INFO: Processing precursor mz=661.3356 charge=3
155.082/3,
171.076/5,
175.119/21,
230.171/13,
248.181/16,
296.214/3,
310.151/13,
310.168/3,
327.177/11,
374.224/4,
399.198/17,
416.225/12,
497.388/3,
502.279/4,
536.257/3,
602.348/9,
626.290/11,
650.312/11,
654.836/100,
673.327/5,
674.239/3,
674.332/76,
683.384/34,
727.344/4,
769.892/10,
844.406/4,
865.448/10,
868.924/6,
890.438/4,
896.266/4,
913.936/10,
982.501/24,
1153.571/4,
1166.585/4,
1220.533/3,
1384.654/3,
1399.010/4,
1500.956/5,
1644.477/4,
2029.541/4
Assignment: (tmt)-GSQGDP(ox)GRP(ox)GEPGLP(ox)GAR (moderate)
Assignments:
155.082/3 "int PG",
171.076/5 "int P(ox)G",
175.119/21 "y1+",
230.171/13 "whole tag",
248.181/16 "?",
296.214/3 "?",
310.151/13 "?",
310.168/3 "?",
327.177/11 "int P(ox)GR",
374.224/4 "b2+",
399.198/17 "y4-NH3+",
416.225/12 "y4+",
497.388/3 "?",
502.279/4 "b3+",
536.257/3 "?",
602.348/9 "?",
626.290/11 "int P(ox)GRP(ox)GE",
650.312/11 "b11++",
654.836/100 "y13++",
673.327/5 "?",
674.239/3 "?",
674.332/76 "b5+",
683.384/34 "y7+",
727.344/4 "b13++",
769.892/10 "?",
844.406/4 "b7+",
865.448/10 "?",
868.924/6 "b16++",
890.438/4 "?",
896.266/4 "?",
913.936/10 "?",
982.501/24 "y10+",
1153.571/4 "?",
1166.585/4 "?",
1220.533/3 "?",
1384.654/3 "?",
1399.010/4 "?",
1500.956/5 "?",
1644.477/4 "?",
2029.541/4 "?"

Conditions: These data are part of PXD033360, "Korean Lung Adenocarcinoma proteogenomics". Organism: Homo sapiens. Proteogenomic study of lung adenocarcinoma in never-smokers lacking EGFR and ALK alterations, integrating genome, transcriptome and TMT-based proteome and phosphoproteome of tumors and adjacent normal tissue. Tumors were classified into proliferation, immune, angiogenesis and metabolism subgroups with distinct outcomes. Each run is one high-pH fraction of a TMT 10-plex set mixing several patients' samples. Sample conditions: material: lung tissue; clinical group: never-smoker lung adenocarcinoma without EGFR or ALK alteration; extract: tryptic peptides, high-pH reversed-phase fraction, global proteome; fraction: 13. The protease here was trypsin. Recorded with HCD fragmentation (instrument: Q Exactive).